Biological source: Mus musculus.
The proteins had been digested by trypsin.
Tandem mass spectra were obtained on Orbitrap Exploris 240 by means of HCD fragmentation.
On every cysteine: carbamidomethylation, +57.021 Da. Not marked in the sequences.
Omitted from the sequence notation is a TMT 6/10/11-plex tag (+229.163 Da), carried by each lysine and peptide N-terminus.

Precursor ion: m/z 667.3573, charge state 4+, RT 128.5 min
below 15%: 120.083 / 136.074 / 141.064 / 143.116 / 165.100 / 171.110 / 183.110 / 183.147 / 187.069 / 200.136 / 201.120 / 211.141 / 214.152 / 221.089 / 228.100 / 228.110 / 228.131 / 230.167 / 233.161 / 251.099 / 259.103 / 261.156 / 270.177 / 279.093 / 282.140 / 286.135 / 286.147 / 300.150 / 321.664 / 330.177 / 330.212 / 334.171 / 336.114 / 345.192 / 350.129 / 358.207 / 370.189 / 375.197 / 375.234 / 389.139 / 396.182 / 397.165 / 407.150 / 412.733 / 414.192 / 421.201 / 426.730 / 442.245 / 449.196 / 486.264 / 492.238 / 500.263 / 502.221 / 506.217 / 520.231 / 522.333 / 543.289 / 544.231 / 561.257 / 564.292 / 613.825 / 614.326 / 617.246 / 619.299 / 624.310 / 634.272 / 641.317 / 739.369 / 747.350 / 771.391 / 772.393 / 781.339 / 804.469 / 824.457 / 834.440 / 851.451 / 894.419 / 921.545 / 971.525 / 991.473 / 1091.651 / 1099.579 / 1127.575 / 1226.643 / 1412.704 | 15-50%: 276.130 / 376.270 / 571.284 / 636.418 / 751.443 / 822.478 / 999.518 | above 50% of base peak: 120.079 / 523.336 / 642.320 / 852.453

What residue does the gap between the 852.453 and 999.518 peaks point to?
A residue mass of 147.068, that of phenylalanine (F), matches the observed gap of 147.065.

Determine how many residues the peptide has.
The peptide has 20 residues.

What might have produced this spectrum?
- DPEAPIFQVADYGIVADLFK	0.99

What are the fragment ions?
y1 at 376.270, y2 at 523.336, y3 at 636.418, y4 at 751.443, y5 at 822.478, y6 at 921.545, y8 at 1091.651, b1 at 345.192, b2 at 442.245, b3 at 571.284, b4 at 642.320, b5 at 739.369, b6 at 852.453, b7 at 999.518, b8 at 1127.575, b9 at 1226.643, b11 at 1412.704, y5-18 at 804.469, b4-18 at 624.310, b6-18 at 834.440, a3 at 543.289, a4 at 614.326, a6 at 824.457, a7 at 971.525, a8 at 1099.579, internal-VA-28 at 143.116, internal-VA at 171.110, internal-PI-28 at 183.147, internal-AD at 187.069, internal-QV-28 at 200.136, internal-PI at 211.141, internal-YG at 221.089, internal-QV at 228.131, internal-IF-28 at 233.161, internal-DY-28 at 251.099, internal-IF at 261.156, internal-GIV at 270.177, internal-FQ at 276.130, internal-DY at 279.093, internal-VAD at 286.135, internal-ADL at 300.150, internal-YGI at 334.171, internal-DYG at 336.114, internal-ADY at 350.129, internal-PIF at 358.207, internal-FQV at 375.197, internal-ADYG at 407.150, internal-QVAD at 414.192, internal-VADY at 449.196, internal-PIFQ at 486.264, F immonium at 120.079, Y immonium at 136.074, whole tag at 230.167

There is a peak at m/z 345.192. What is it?
m/z 345.192 is labelled b1, which refers to the first residue (D), charge 1+.